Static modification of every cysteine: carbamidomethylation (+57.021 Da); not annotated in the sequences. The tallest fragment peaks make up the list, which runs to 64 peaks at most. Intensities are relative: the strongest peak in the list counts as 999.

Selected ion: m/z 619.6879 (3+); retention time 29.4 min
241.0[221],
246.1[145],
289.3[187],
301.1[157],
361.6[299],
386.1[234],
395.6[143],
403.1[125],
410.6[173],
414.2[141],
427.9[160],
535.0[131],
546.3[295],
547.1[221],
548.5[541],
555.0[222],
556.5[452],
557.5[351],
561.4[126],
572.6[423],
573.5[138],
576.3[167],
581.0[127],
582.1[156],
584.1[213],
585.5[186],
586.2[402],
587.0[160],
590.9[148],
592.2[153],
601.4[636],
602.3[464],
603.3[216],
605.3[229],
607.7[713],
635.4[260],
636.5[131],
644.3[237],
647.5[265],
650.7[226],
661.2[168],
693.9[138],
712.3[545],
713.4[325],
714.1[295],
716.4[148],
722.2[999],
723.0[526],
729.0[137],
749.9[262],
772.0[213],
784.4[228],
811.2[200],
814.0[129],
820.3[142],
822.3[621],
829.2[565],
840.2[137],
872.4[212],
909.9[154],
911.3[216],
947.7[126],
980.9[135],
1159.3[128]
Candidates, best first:
1. LSGGVGVIKVGAATETELR: very strong
Molecular formula: C80H141N23O27; Theoretical neutral mass: 1856.0367 Da; Precursor mass error: +2.8 ppm; Backbone bonds with an ion: 7 of 18; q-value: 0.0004; Source protein: Chaperonin GroEL (groEL, A0A2T5I8C0); Position in protein: 370-388; Stretches of unproven order: L1-S2, I8-V10, G11-T14, E15-R19
Fragment ions:
241.0[221] = ?,
246.1[145] = ?,
289.3[187] = ?,
301.1[157] = ?,
361.6[299] = ?,
386.1[234] = ?,
395.6[143] = ?,
403.1[125] = ?,
410.6[173] = ?,
414.2[141] = b5,
427.9[160] = ?,
535.0[131] = ?,
546.3[295] = ?,
547.1[221] = ?,
548.5[541] = ?,
555.0[222] = ?,
556.5[452] = ?,
557.5[351] = ?,
561.4[126] = ?,
572.6[423] = ?,
573.5[138] = ?,
576.3[167] = ?,
581.0[127] = ?,
582.1[156] = ?,
584.1[213] = ?,
585.5[186] = ?,
586.2[402] = ?,
587.0[160] = ?,
590.9[148] = ?,
592.2[153] = ?,
601.4[636] = ?,
602.3[464] = ?,
603.3[216] = ?,
605.3[229] = ?,
607.7[713] = ?,
635.4[260] = ?,
636.5[131] = ?,
644.3[237] = y12(2+),
647.5[265] = y5,
650.7[226] = ?,
661.2[168] = ?,
693.9[138] = y13(2+),
712.3[545] = ?,
713.4[325] = ?,
714.1[295] = ?,
716.4[148] = ?,
722.2[999] = y14(2+),
723.0[526] = ?,
729.0[137] = ?,
749.9[262] = ?,
772.0[213] = y15(2+),
784.4[228] = ?,
811.2[200] = ?,
814.0[129] = ?,
820.3[142] = ?,
822.3[621] = ?,
829.2[565] = y17(2+),
840.2[137] = ?,
872.4[212] = y18(2+) or y8-H2O,
909.9[154] = ?,
911.3[216] = ?,
947.7[126] = y9,
980.9[135] = ?,
1159.3[128] = ?

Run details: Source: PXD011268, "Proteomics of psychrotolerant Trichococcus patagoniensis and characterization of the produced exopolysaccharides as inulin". Species sampled: Trichococcus patagoniensis. Experimental condition: strain: DSM 18806T; material: cells; treatment: growth at 30 °C; extract: French press lysate, in-gel tryptic digest; fraction: gel slice b. Proteins were subjected to digestion with trypsin. Peptides were fragmented with CID and the spectra were recorded on LTQ Orbitrap. Fragments were measured at unit resolution, so match them within 0.5 m/z.